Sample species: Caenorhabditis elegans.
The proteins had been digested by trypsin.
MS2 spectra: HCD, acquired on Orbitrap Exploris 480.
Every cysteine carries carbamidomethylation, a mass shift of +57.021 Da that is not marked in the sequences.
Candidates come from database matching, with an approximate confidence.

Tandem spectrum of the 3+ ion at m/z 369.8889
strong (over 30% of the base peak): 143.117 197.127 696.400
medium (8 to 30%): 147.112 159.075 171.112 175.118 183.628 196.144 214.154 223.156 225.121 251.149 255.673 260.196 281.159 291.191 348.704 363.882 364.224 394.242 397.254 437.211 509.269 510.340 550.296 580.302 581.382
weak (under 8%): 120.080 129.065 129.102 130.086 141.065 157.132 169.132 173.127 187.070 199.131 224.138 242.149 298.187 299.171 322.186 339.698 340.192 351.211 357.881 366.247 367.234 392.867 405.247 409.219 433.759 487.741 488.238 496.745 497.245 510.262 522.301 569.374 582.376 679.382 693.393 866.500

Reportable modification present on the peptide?
Yes, record deamidation on N5.

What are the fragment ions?
mz,ion
129.10,y1-18
130.09,y1-17
143.12,internal LG-28
147.11,y1
159.08,internal N(+0.98)A-28
171.11,internal LG
187.07,internal N(+0.98)A
199.13,y3^2+
214.15,a2
223.16,internal LH-28
224.14,b2-18
225.12,b2-17
242.15,b2
251.15,internal LH
255.67,y4^2+
260.20,y2
281.16,b3-18
291.19,y5^2+
299.17,b3
322.19,internal ALH
340.19,y6-17^2+
348.70,y6^2+
363.88,p-18^3+
394.24,b4-18
397.25,y3
405.25,y7^2+
433.76,y8^2+
437.21,internal N(+0.98)ALH
509.27,b5-18
510.34,y4
580.30,b6-18
581.38,y5
679.38,y6-17
693.39,b7-18
696.40,y6
866.50,y8

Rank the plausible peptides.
{"QLGIN(+0.98)ALHIK": "99%"}

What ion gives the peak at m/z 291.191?
The annotation at m/z 291.191 is y5^2+, which stands for the last 5 residues (ALHIK), charge 2+.